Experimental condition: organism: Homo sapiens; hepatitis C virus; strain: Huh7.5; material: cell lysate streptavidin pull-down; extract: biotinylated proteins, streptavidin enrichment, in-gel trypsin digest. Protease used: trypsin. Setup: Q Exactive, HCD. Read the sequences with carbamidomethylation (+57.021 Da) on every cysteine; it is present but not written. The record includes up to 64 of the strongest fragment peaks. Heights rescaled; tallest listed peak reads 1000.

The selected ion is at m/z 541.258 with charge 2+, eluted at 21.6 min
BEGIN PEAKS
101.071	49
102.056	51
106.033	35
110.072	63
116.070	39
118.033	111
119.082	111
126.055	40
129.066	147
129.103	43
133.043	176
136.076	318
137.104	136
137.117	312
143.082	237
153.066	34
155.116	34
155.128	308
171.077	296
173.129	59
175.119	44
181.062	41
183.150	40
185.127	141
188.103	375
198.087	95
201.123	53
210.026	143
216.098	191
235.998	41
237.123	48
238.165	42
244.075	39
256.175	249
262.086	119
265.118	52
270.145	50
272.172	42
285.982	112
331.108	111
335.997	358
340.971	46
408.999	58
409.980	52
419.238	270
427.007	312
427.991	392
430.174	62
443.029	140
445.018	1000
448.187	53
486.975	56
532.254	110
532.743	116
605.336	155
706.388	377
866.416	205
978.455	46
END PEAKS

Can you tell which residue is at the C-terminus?
K = lysine.

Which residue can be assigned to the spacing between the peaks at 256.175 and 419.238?
With a residue mass of 163.063, tyrosine (Y) matches the gap of 163.063.

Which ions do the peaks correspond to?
[(155.128, "y1"), (256.175, "y2"), (419.238, "y3"), (605.336, "y5"), (706.388, "y6"), (866.416, "y7"), (216.098, "b2"), (137.117, "y1-H2O"), (238.165, "y2-H2O"), (198.087, "b2-H2O"), (188.103, "a2"), (532.254, "p-H2O++"), (532.743, "p-NH3++"), (448.187, "int CTSV"), (133.043, "immonium C(cam)"), (136.076, "immonium Y")]

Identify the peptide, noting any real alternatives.
NTCTSVYTK[Label:13C(6)15N(2)] [very strong, 99%]